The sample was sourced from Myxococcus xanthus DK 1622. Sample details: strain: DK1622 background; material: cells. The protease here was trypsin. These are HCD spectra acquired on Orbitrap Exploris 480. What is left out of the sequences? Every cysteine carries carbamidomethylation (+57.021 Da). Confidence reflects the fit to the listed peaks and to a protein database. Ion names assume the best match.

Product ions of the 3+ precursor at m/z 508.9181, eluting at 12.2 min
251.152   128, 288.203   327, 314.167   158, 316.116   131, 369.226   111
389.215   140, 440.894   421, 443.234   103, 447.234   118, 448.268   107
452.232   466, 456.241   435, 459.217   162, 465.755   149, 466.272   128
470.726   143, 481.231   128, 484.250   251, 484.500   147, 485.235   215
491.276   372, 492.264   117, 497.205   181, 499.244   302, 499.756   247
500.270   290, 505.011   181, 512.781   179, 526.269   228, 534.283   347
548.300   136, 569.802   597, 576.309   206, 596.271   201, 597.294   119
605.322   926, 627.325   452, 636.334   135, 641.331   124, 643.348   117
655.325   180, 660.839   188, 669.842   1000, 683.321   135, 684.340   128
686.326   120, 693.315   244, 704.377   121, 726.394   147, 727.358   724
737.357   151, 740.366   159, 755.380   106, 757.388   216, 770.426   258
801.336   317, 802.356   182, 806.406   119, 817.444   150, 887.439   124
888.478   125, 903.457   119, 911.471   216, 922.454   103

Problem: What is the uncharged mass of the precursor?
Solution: A neutral mass of 1523.732 Da follows from (m/z − 1.00728) × 3.

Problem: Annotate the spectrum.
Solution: 288.203 y2, 316.116 b3, 465.755 y7++, 534.283 y8++, 569.802 y9++, 605.322 y10++, 660.839 y11-H2O++, 669.842 y11++, 727.358 y12++

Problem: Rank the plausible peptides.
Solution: ADEAAHLREDEIR
Chance of being right: 0.99

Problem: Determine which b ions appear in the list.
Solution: b3.

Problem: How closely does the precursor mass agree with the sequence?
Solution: From the calculated m/z, 508.9182, an error of -0.2 ppm follows.

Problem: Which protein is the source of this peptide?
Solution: Putative restriction endonuclease domain-containing protein (MXAN_1198, Q1DD16), residues 228 to 240.